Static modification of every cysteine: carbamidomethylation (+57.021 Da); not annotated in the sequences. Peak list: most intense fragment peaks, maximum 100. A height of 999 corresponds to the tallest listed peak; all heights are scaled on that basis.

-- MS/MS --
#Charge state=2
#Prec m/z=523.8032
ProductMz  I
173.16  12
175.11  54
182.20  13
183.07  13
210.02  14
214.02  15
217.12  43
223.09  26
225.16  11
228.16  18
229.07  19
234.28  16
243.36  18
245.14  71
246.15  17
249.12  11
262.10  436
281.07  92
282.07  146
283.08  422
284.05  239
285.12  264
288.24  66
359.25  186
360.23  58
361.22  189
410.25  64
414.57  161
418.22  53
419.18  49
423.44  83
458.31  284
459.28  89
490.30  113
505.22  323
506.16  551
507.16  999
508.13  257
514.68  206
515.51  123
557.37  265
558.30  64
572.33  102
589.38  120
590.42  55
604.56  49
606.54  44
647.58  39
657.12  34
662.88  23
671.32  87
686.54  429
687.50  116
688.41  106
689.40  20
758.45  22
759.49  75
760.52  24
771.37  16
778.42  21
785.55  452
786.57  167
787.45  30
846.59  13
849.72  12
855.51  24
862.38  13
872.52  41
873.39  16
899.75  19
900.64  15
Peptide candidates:
1. FNVVEVALR (55%)
2. FVNVEVALR (20%)
The order of two neighbouring residues is in doubt.
Annotated peaks for the first candidate: y1 at 175.11, b2-NH3 at 245.14, b2 at 262.10, y2 at 288.24, y3 at 359.25, y3 13C at 360.23, b3 at 361.22, y4 at 458.31, y4 13C at 459.28, p-H2O(2+) at 514.68, b5-NH3 at 572.33, b5 at 589.38, b5 13C at 590.42, b6-NH3 at 671.32, y6 at 686.54, y6 13C at 687.50, b6 at 688.41, b6 13C at 689.40, b7 at 759.49, b7 13C at 760.52, y7 at 785.55, y7 13C at 786.57, b8-NH3 at 855.51, b8 at 872.52, b8 13C at 873.39

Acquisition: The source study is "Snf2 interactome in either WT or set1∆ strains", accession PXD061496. The biological material was derived from Saccharomyces cerevisiae. The peptides come from proteins digested with trypsin. The data come from Orbitrap Fusion. Low-resolution MS/MS; allow 0.5 m/z on fragment masses.